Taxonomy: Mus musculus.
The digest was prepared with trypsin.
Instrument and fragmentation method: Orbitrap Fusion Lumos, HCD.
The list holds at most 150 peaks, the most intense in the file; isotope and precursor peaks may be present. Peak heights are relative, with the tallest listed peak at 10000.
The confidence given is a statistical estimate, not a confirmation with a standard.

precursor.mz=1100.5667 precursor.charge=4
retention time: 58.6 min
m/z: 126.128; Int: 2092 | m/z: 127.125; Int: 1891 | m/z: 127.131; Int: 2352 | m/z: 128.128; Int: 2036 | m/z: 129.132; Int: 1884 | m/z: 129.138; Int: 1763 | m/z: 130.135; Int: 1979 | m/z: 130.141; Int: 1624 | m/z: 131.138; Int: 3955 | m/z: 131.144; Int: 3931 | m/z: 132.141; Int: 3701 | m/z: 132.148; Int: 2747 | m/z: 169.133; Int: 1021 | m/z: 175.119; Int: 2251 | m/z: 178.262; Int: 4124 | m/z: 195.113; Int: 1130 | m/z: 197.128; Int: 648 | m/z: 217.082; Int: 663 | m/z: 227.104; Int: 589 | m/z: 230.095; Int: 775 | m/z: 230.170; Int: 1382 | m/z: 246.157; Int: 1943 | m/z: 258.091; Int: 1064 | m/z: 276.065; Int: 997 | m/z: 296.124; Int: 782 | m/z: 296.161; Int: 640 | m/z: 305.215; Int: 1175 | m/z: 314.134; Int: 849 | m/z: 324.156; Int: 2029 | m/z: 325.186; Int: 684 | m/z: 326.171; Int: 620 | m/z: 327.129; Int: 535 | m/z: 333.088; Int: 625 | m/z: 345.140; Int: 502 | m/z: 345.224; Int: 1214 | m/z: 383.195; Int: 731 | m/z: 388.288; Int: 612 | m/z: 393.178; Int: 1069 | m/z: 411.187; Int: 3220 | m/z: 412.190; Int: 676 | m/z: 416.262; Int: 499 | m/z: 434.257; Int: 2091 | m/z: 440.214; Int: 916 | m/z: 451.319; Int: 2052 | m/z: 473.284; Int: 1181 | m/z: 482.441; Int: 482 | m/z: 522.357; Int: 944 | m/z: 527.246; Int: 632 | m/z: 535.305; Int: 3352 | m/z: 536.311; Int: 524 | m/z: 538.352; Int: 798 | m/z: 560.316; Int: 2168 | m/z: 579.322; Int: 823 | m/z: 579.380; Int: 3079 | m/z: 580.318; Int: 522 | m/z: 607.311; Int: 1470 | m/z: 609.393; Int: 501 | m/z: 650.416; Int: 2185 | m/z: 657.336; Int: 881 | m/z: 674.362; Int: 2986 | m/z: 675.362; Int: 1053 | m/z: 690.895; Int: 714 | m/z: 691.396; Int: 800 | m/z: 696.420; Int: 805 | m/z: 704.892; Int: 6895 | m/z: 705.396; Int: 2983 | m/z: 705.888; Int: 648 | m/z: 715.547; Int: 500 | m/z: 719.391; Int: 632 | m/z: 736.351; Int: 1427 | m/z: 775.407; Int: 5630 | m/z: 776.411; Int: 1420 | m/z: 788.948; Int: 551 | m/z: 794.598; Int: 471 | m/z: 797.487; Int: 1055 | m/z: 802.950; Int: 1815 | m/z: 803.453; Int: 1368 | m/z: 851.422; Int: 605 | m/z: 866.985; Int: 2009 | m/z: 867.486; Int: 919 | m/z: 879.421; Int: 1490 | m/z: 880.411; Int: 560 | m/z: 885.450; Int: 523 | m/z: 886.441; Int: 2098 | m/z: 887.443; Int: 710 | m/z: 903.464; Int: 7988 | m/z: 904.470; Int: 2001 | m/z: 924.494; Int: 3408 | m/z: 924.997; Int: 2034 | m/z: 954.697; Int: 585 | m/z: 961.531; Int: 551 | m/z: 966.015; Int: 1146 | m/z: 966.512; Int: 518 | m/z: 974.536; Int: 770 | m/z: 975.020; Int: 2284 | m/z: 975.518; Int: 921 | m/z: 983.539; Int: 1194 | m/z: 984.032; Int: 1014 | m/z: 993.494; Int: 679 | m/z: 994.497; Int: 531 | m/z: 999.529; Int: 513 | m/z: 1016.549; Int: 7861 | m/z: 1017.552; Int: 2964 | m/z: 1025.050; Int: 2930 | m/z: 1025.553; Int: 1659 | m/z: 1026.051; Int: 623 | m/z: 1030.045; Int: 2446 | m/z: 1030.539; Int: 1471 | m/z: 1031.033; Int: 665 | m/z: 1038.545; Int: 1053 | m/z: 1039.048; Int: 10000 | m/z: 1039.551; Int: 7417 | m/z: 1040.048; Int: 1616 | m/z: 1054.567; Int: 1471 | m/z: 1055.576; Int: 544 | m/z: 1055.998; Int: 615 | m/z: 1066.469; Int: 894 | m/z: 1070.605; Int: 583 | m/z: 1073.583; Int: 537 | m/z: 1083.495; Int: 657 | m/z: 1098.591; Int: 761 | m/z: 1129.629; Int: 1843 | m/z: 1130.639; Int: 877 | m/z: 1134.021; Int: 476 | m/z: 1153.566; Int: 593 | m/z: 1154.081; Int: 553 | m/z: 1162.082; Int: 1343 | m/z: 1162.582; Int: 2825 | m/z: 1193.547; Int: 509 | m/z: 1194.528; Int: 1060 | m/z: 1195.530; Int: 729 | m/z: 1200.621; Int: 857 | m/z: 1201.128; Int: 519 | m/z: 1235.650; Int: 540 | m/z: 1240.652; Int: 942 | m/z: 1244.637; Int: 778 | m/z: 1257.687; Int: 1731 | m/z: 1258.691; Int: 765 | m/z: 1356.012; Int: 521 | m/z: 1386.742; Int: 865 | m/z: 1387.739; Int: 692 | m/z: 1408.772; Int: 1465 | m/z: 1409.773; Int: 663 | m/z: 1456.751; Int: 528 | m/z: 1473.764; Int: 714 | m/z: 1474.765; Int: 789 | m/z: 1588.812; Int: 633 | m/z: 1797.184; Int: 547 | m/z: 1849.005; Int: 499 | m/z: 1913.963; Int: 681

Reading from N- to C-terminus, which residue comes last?
R, that is, arginine.

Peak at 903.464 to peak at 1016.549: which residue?
They sit 113.085 apart, and that matches leucine or isoleucine (L/I) (residue mass 113.084).

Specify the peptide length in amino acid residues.
Residue count: 35.

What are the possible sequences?
(+304.21)-ETPSC(+57.02)PK(+304.21)PVQDTQPPESPVENSEQLLQTNSGAVAR (confidence 99%)

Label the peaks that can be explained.
tag reporter: 126.128
tag reporter: 127.125
tag reporter: 127.131
tag reporter: 128.128
tag reporter: 129.132
tag reporter: 129.138
tag reporter: 130.135
tag reporter: 130.141
tag reporter: 131.138
tag reporter: 131.144
tag reporter: 132.141
tag reporter: 132.148
internal PV-28: 169.133
y1: 175.119
internal PP: 195.113
internal PV: 197.128
internal DT: 217.082
internal PE: 227.104
internal C(+57.02)P-28: 230.095
y2: 246.157
internal C(+57.02)P: 258.091
internal PES-18: 296.124
intact tag: 305.215
internal PES: 314.134
internal PPE: 324.156
internal PVQ: 325.186
internal PVE: 326.171
internal QDT-18: 327.129
internal QDT: 345.140
y3: 345.224
internal PPES: 411.187
internal PPES 13C: 412.190
y4: 416.262
b1: 434.257
internal PVQD: 440.214
y5: 473.284
internal PVENS: 527.246
b2: 535.305
b2 13C: 536.311
y6: 560.316
internal PPESPV: 607.311
y7-17: 657.336
y7: 674.362
y7 13C: 675.362
a4: 691.396
b7^2+: 704.892
b7^2+ 13C: 705.396
b4: 719.391
y8: 775.407
y8 13C: 776.411
b9^2+: 802.950
b9^2+ 13C: 803.453
a5: 851.422
b10^2+: 866.985
b10^2+ 13C: 867.486
b5: 879.421
y9-18: 885.450
y9-17: 886.441
y9-17 13C: 887.443
y9: 903.464
y9 13C: 904.470
b11^2+: 924.494
b11^2+ 13C: 924.997
b12-18^2+: 966.015
b12-18^2+ 13C: 966.512
b12^2+: 975.020
b12^2+ 13C: 975.518
y10-17: 999.529
y10: 1016.549
y10 13C: 1017.552
b13-18^2+: 1030.045
b13-18^2+ 13C: 1030.539
b13-18^2+ 13C2: 1031.033
b13^2+: 1039.048
b13^2+ 13C: 1039.551
b13^2+ 13C2: 1040.048
y11: 1129.629
y11 13C: 1130.639
y22-17^2+: 1153.566
y22^2+: 1162.082
y22^2+ 13C: 1162.582
b16^2+: 1200.621
b16^2+ 13C: 1201.128
y12: 1257.687
y12 13C: 1258.691
y13: 1386.742
y13 13C: 1387.739
b7: 1408.772
b7 13C: 1409.773
y14-17: 1456.751
y14: 1473.764
y14 13C: 1474.765

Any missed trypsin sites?
The peptide contains none.

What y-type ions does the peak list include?
y1, y2, y3, y4, y5, y6, y7, y8, y9, y10, y11, y12, y13, y14 and y22.

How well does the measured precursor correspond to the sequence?
+2.7 ppm, based on a calculated m/z of 1100.5637.

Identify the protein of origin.
Mitochondrial antiviral-signaling protein (Mavs, Q8VCF0), residues 136 to 170.